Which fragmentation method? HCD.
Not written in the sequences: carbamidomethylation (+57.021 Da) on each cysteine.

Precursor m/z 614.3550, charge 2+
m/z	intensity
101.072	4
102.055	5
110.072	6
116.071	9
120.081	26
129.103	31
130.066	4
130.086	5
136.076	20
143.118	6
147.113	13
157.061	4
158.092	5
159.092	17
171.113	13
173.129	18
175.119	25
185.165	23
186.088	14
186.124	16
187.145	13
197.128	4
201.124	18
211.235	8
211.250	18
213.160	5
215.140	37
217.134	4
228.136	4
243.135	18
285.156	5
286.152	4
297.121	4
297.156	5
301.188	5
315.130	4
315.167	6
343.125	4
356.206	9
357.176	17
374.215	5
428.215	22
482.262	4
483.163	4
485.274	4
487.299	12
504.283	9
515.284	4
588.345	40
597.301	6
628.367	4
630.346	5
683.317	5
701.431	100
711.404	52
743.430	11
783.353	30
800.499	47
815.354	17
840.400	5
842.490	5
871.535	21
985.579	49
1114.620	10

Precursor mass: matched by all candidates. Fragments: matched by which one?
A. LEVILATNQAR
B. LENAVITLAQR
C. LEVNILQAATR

Chosen: B (LENAVITLAQR).

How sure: 99%
Fragment annotation: 175.12 is y1 | 374.22 is y3 | 487.30 is y4 | 588.35 is y5 | 701.43 is y6 | 800.50 is y7 | 871.54 is y8 | 985.58 is y9 | 1114.62 is y10 | 243.14 is b2 | 357.18 is b3 | 428.22 is b4 | 158.09 is y1-NH3 | 286.15 is y2-NH3 | 356.21 is y3-H2O | 215.14 is a2 | 143.12 is internal AV-CO | 171.11 is internal AV | 185.17 is internal VI-CO | 186.09 is internal NA | 213.16 is internal VI | 285.16 is internal NAV | 297.12 is internal ENA-H2O | 315.13 is internal ENA | 101.07 is Q immonium | 102.06 is E immonium